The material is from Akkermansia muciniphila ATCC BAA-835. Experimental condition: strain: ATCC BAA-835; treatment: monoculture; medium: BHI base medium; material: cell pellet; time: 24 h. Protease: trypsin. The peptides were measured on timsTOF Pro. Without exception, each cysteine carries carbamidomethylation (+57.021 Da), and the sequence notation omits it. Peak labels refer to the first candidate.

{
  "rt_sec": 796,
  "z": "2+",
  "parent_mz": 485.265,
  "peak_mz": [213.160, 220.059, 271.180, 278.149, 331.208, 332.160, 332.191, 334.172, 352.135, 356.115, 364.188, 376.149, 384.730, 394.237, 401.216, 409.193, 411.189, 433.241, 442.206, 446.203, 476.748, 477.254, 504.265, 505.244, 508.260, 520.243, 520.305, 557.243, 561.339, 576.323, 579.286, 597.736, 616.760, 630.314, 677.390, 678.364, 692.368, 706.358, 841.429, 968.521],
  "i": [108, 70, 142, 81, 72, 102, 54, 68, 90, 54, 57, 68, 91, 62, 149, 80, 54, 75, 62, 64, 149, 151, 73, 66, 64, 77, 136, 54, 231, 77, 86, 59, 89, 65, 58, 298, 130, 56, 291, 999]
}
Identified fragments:
- 278.149: y2
- 409.193: y3
- 508.260: y4
- 678.364: y6
- 841.429: y7
- 561.339: b5
- 692.368: b6
- 332.160: b3-17
- 476.748: precursor-17^2+
- 433.241: int YGIV
- 477.254: precursor-17^2+ 13C
Suggested sequence: KYGIVMMK (confidence 0.99)
PTMs: none
Calculated monoisotopic mass: 968.5187 Da
Bonds covered: 5 of 7
Species: Akkermansia muciniphila
Measured neutral mass: 968.515 Da